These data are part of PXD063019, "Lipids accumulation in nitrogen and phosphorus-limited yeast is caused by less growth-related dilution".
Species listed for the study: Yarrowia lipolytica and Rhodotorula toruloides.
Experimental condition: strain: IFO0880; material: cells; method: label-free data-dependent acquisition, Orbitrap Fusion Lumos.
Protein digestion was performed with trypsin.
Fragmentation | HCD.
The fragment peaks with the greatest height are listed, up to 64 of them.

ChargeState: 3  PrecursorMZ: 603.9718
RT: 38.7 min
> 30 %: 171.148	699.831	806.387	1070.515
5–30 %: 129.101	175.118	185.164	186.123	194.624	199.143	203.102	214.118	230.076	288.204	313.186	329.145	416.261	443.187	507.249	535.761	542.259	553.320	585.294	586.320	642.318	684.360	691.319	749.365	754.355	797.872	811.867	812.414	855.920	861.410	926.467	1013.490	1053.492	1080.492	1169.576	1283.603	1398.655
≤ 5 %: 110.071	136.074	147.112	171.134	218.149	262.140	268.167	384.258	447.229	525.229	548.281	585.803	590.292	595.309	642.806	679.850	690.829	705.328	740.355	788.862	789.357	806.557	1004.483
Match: VVNVDNVGSNQMHQIR
Confidence in the match: confident
Alternative assignments: none
Modifications: none; Calculated mass: 1808.8952 Da; Error: -0.9 ppm; Cleavages seen: 15 of 15; Neutral mass: 1808.894 Da; Order taken from the database: none
Fragment annotation:
immonium H	110.071
a2	171.148
y1	175.118
internal-VN-CO	186.123
b2	199.143
internal-VN	214.118
internal-DN	230.076
y2	288.204
b3	313.186
internal-NVD	329.145
y3	416.261
internal-NVDN	443.187
y8++	507.249
y9++	535.761
y4	553.320
y10++	585.294
y11++	642.318
y5	684.360
y12-H2O++	690.829
y12-NH3++	691.319
y12++	699.831
y13-H2O++	740.355
y13++	749.365
y14-NH3++	797.872
y14++	806.387
y6	812.414
y15++	855.920
y7	926.467
y8	1013.490
y9-NH3	1053.492
y9	1070.515
y10	1169.576
y12	1398.655